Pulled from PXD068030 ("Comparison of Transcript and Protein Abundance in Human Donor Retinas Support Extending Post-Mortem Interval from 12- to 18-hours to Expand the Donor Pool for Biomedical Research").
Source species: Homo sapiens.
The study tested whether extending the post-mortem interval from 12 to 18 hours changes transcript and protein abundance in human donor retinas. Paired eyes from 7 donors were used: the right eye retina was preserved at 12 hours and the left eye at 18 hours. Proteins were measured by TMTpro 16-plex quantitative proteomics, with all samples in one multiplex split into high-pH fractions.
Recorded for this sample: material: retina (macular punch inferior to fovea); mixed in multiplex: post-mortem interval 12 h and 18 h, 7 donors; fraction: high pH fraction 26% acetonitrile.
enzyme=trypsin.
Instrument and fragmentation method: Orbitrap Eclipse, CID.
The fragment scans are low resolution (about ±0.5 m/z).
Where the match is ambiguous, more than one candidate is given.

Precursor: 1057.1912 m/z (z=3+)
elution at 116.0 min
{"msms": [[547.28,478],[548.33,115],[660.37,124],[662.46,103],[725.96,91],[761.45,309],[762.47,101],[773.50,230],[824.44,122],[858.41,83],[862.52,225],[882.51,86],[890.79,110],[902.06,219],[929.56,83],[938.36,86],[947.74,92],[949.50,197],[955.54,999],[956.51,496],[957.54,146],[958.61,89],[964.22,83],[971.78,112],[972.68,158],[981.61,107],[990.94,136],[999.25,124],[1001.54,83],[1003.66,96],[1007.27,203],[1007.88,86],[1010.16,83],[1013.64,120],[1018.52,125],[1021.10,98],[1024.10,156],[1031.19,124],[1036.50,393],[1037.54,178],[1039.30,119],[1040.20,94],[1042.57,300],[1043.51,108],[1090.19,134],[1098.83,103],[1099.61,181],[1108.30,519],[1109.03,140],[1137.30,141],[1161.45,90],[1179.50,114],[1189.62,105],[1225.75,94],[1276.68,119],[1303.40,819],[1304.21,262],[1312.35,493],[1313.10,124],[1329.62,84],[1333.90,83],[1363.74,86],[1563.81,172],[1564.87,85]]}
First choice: [TMTpro]-DIEVTSSPDDSIGC[Carbamidomethyl]LSFSPPTLPGNFL, 99%
Calculated mass: 3168.5498 Da
Share of listed intensity explained: 59%
Protein: mRNA export factor RAE1 (RAE1, P78406)
Protein positions: 31-57
Protein's organism: Homo sapiens
Observed mass: 3168.552 Da
Termini: one end was not made by the enzyme
Residues whose order the peaks leave open: D1-E3, V4-T5, P8-D10, S11-I12, G13-L15, P20-T21, P23-L27
Interpreted peaks: 547.28: y5, 548.33: y5 M+1, 660.37: y6, 662.46: b3, 761.45: y7 or b4, 858.41: y8, 862.52: b5, 947.74: b15++, 949.50: b6, 955.54: y9, 956.51: y9 M+1, 990.94: b16++, 1018.52: b7-H2O, 1036.50: b7, 1037.54: b7 M+1, 1042.57: y10, 1043.51: y10 M+1, 1108.30: b18++, 1189.62: y11, 1276.68: y12, 1303.40: b22-H2O++, 1312.35: b22++, 1363.74: b10, 1563.81: b12, 1564.87: b12 M+1